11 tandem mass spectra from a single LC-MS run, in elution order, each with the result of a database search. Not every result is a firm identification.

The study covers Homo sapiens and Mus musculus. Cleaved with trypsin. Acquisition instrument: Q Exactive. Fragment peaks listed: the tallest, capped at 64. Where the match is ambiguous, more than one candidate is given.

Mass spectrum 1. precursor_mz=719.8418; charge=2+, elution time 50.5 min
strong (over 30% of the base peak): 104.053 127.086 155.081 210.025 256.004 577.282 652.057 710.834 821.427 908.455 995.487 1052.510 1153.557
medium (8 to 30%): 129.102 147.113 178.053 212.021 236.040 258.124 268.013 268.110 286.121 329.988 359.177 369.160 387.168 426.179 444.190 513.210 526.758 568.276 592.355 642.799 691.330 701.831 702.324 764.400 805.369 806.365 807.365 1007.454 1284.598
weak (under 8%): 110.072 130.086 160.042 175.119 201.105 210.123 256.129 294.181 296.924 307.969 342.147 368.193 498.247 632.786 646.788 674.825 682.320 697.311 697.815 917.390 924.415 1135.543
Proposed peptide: GPMTGSSGGDR[Dimethyl]GGFK
Conf.: 85%
Backbone bonds with an ion: 11 of 14 | Order not shown by the fragments: G9-D10, R11-G13
What each peak is: 104.053: Imm-M, 127.086: a2+, 129.102: y1-H2O+, 130.086: y1-NH3+, 147.113: y1+, 155.081: b2+, 258.124: a3+, 268.110: b3-H2O+, 286.121: b3+, 294.181: y2+, 359.177: a4+, 369.160: b4-H2O+, 387.168: b4+, 426.179: b5-H2O+, 444.190: b5+, 498.247: y10++, 513.210: b6-H2O+, 526.758: y11++, 568.276: y12-H2O++, 577.282: y12++, 592.355: y5+, 642.799: y13++, 646.788: b14++, 682.320: y14-H2O++, 691.330: y14++, 710.834: p-H2O++, 764.400: y7+, 821.427: y8+, 908.455: y9+, 995.487: y10+, 1052.510: y11+, 1135.543: y12-H2O+, 1153.557: y12+, 1284.598: y13+

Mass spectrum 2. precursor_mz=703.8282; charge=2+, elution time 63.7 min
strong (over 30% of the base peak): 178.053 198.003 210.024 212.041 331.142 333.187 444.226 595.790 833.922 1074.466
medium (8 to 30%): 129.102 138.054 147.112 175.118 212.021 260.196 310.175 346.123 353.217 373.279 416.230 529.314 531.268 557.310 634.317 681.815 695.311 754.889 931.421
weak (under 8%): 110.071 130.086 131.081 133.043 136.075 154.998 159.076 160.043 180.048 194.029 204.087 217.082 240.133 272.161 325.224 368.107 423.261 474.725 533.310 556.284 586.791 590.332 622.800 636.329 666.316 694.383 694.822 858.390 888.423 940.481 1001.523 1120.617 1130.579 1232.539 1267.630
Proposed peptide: not identified

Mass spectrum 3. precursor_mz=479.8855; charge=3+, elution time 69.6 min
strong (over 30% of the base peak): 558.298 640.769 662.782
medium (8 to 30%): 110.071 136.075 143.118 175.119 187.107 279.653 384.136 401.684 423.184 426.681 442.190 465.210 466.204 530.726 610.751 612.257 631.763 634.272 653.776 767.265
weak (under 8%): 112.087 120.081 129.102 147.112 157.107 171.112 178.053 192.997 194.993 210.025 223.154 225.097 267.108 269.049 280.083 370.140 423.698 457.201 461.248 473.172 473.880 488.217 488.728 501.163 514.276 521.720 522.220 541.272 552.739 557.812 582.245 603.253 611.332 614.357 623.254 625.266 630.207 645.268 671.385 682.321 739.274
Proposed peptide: LGYEEHIPGQTR with a calcium ion in place of two protons (+37.947 Da) (unlocalised)
Conf.: 90%
What each peak is: 110.071: Imm-H, 112.087: Imm-R-NH3, 136.075: Imm-Y, 143.118: a2+, 157.107: y1-H2O+, 171.112: b2+, 175.119: y1+, 279.653: y5++, 384.136: b6++, 423.184: y10+++, 442.190: y11+++, 461.248: y4+, 473.880: p-H2O+++, 488.217: y8++, 541.272: y5-NH3+, 552.739: y9++, 558.298: y5+, 625.266: y10-H2O++, 630.207: b5+, 634.272: y10++, 653.776: y11-H2O++, 662.782: y11++, 671.385: y6+, 739.274: a6+, 767.265: b6+

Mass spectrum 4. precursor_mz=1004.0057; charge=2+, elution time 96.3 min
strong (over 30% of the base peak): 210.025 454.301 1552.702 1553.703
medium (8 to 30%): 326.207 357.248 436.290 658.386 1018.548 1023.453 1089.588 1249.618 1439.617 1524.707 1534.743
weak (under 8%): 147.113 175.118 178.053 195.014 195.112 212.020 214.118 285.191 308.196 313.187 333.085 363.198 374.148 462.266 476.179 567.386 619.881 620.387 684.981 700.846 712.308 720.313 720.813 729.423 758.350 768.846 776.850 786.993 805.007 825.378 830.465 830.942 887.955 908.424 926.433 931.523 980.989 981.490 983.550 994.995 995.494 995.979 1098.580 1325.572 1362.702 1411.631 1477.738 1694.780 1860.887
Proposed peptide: TMNEIYRN[Deamidated]GSSANIPPLK selected as M+1
Conf.: 55%
What each peak is: 147.113: y1+, 308.196: IPP internal, 357.248: y3+, 436.290: y4-H2O+, 454.301: y4+, 476.179: b4+, 567.386: y5+, 720.313: b13++, 720.813: b13++ M+1, 776.850: b14++, 825.378: b15++, 908.424: b7+, 983.550: y10+, 994.995: p-NH3++, 995.494: p-NH3++ M+1, 1023.453: b8+, 1098.580: y11+, 1325.572: b12+, 1411.631: a13+, 1439.617: b13+, 1524.707: a14+, 1552.702: b14+, 1553.703: b14+ M+1

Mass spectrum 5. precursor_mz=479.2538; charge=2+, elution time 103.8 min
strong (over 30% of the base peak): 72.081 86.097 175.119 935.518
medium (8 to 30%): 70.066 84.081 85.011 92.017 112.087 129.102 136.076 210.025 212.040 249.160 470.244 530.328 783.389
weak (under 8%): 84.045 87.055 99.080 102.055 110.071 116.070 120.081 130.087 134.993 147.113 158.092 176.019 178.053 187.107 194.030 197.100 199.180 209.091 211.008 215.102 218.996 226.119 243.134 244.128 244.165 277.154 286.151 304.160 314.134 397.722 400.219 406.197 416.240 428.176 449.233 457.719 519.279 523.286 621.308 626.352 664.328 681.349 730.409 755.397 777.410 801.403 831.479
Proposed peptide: YLELLER plus a sodium ion in place of a proton (+21.982 Da), site not determined
Conf.: 90%
What each peak is: 84.045: Imm-E-H2O, 86.097: Imm-L/I, 102.055: Imm-E, 112.087: Imm-R-NH3, 136.076: Imm-Y, 158.092: y1-NH3+, 175.119: y1+, 249.160: a2+, 277.154: b2+, 286.151: y2-H2O+, 304.160: y2+, 397.722: y6++, 400.219: y3-NH3+, 428.176: b3+, 470.244: p-H2O++, 530.328: y4+, 664.328: y5-NH3+, 681.349: y5+, 755.397: a6+, 777.410: y6-NH3+, 783.389: b6+

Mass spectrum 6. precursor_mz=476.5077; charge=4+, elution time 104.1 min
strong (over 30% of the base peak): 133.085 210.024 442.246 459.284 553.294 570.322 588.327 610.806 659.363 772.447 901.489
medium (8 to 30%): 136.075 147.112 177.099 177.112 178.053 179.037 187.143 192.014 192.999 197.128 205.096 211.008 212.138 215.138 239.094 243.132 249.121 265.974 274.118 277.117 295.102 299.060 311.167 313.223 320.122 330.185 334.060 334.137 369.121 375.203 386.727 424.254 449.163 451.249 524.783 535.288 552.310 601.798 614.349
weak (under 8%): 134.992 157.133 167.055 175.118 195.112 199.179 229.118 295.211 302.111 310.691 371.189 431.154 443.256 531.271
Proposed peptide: KALEQLN[Deamidated]GFELAGRPMK
Conf.: 99%
Backbone bonds with an ion: 11 of 16 | Order not shown by the fragments: K1-L3, E4-Q5, G13-R14, P15-M16
What each peak is: 147.112: y1+, 205.096: GF internal, 215.138: LE-CO internal, 229.118: LN[Deamidated] internal, 243.132: LE internal, 249.121: FE-CO internal, 277.117: FE internal, 295.211: b3-H2O+, 313.223: b3+, 320.122: N[Deamidated]GF internal, 330.185: y6++, 334.137: GFE internal, 371.189: LEQ internal, 375.203: y3+, 386.727: y7++, 424.254: b4-H2O+, 442.246: y8-H2O++, 449.163: N[Deamidated]GFE internal, 451.249: y8++, 524.783: y9++, 552.310: b5-H2O+, 553.294: y10++, 570.322: b5+, 588.327: y5+, 601.798: y11-H2O++, 610.806: y11++, 659.363: y6+, 772.447: y7+, 901.489: y8+

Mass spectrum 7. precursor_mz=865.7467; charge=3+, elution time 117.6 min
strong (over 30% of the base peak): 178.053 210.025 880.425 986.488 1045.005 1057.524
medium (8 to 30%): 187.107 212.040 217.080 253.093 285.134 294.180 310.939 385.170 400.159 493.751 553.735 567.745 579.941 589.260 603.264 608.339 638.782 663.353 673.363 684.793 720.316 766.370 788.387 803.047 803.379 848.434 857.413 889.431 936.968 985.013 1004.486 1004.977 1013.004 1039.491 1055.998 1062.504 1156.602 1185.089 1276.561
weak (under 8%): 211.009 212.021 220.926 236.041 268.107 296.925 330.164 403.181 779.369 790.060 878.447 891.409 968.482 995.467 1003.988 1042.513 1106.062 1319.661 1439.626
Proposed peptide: DHYKDFGGDVAAYVAPTN[Deamidated]DLNGVR
Conf.: 80%
Could also be: DHYKDFGGDVAAYVAPTNDLN[Deamidated]GVR, 10%
Positional isomers that this scan does not fully resolve.
What each peak is, assuming the first: 253.093: b2+, 385.170: APTN[Deamidated] internal, 493.751: y9++, 567.745: b10++, 603.264: b11++, 638.782: b12++, 673.363: y6+, 720.316: b13++, 788.387: y7+, 889.431: y8+, 968.482: y9-H2O+, 986.488: y9+, 1057.524: y10+, 1156.602: y11+, 1276.561: b12+, 1319.661: y12+, 1439.626: b13+

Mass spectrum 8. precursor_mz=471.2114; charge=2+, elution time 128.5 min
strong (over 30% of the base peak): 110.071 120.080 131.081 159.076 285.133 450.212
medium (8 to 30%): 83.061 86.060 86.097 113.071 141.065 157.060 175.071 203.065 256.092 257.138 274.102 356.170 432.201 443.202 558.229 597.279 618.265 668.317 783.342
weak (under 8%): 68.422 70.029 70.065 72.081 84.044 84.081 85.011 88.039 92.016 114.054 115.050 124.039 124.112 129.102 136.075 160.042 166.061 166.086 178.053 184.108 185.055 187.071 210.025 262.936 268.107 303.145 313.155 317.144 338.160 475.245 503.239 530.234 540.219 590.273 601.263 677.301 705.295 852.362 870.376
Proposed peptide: ASDAFHFF
Conf.: 99%
Backbone bonds with an ion: 7 of 7 | Order not shown by the fragments: none
What each peak is: 88.039: Imm-D, 110.071: Imm-H, 120.080: Imm-F, 131.081: a2+, 141.065: b2-H2O+, 159.076: b2+, 166.086: y1+, 175.071: SD-CO internal, 185.055: SD-H2O internal, 187.071: DA internal, 203.065: SD internal, 256.092: b3-H2O+, 257.138: FH-CO internal, 274.102: b3+, 285.133: FH internal, 313.155: y2+, 356.170: AFH internal, 432.201: y3-H2O+, 450.212: y3+, 503.239: AFHF internal, 597.279: y4+, 668.317: y5+, 783.342: y6+, 852.362: y7-H2O+, 870.376: y7+

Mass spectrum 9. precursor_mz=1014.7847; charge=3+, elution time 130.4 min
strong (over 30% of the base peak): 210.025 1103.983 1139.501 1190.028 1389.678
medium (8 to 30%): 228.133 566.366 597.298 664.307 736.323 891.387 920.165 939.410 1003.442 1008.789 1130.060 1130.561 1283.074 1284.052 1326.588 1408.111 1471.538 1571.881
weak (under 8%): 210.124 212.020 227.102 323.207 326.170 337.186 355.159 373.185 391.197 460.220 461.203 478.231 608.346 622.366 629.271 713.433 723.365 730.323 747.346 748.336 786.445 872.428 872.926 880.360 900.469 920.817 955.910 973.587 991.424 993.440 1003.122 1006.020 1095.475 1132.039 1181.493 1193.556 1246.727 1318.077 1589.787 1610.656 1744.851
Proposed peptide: QVYSWTAPQAEHAMDC[Carbamidomethyl]VRAEDAYTSR
Conf.: 90%
Backbone bonds with an ion: 10 of 25 | Order not shown by the fragments: Q1-V2, P8-Q9, H12-D21, A22-R26
What each peak is: 210.124: b2-H2O+, 228.133: b2+, 373.185: b3-H2O+, 391.197: b3+, 460.220: b4-H2O+, 461.203: b4-NH3+, 478.231: b4+, 597.298: y5+, 664.307: b5+, 747.346: b6-H2O+, 748.336: b6-NH3+, 891.387: y15++, 955.910: y16++, 991.424: y17++, 1008.789: p-H2O+++, 1095.475: y19-NH3++, 1103.983: y19++, 1139.501: y20++, 1190.028: y21++, 1283.074: y22++, 1318.077: y23-NH3++, 1326.588: y23++, 1408.111: y24++

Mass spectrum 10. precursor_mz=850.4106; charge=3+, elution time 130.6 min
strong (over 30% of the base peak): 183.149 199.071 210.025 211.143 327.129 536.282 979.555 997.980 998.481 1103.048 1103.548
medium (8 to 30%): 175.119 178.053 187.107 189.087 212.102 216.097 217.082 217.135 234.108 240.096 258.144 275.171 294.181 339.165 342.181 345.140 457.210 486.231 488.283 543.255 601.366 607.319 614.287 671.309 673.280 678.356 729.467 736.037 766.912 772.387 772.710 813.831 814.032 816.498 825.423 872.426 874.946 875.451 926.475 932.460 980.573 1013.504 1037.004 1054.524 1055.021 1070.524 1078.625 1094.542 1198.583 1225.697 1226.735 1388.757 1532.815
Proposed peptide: N[Deamidated]TQPIMDTDGSYFVYSKLNVQK
Conf.: 90%
Could also be: NTQ[Deamidated]PIMDTDGSYFVYSKLNVQK, 5%
Positional isomers that this scan does not fully resolve.
Backbone bonds with an ion: 16 of 21 | Order not shown by the fragments: N1-T2, T8-D9, G10-S11, N19-V20, Q21-K22
What each peak is, assuming the first: 183.149: PI-CO internal, 189.087: a2+, 199.071: b2-H2O+, 211.143: PI internal, 217.082: b2+, 258.144: y2-NH3+, 275.171: y2+, 327.129: b3-H2O+, 345.140: b3+, 457.210: PIMD internal, 488.283: y4+, 601.366: y5+, 729.467: y6+, 766.912: y13++, 816.498: y7+, 874.946: y15++, 875.451: y15++ M+1, 932.460: y16++, 979.555: y8+, 997.980: y17++, 998.481: y17++ M+1, 1054.524: y18++, 1055.021: y18++ M+1, 1078.625: y9+, 1094.542: y19-NH3++, 1103.048: y19++, 1103.548: y19++ M+1, 1225.697: y10+, 1388.757: y11+, 1532.815: y13+

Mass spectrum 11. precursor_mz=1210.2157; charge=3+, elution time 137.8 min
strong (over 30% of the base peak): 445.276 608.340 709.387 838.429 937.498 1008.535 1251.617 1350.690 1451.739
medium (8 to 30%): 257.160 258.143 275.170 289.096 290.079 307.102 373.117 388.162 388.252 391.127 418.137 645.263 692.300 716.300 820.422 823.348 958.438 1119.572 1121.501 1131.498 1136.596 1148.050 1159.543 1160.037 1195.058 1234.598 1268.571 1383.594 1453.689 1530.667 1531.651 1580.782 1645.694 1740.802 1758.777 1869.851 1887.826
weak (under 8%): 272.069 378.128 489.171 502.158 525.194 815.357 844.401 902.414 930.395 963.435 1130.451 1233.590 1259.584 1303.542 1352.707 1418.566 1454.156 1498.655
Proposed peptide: NIC[Carbamidomethyl]QEAKNYFDFDLEC[Carbamidomethyl]ETVDQAVETYGLQK selected as M+1
Conf.: 99%
Backbone bonds with an ion: 25 of 29 | From protein: Clustered mitochondria protein homolog (CLUH, O75153) | Location: 897-926 | Order not shown by the fragments: N1-C3, Q4-E5, Q29-K30
What each peak is: 257.160: y2-H2O+, 258.143: y2-NH3+, 272.069: EC[Carbamidomethyl]-H2O internal, 275.170: y2+, 289.096: C[Carbamidomethyl]Q internal, 290.079: EC[Carbamidomethyl] internal, 373.117: C[Carbamidomethyl]ET-H2O internal, 378.128: DFD internal, 388.162: b3+, 388.252: y3+, 391.127: C[Carbamidomethyl]ET internal, 418.137: C[Carbamidomethyl]QE internal, 445.276: y4+, 525.194: FDFD internal, 608.340: y5+, 645.263: b5+, 692.300: b11++, 709.387: y6+, 716.300: b6+, 820.422: y7-H2O+, 823.348: b13++, 838.429: y7+, 844.401: b7+, 937.498: y8+, 958.438: b8+, 1008.535: y9+, 1119.572: y10-NH3+, 1121.501: b9+, 1136.596: y10+, 1234.598: y11-NH3+, 1251.617: y11+, 1268.571: b10+, 1350.690: y12+, 1383.594: b11+, 1451.739: y13+, 1530.667: b12+, 1580.782: y14+, 1645.694: b13+, 1740.802: y15+, 1758.777: b14+, 1869.851: y16+, 1887.826: b15+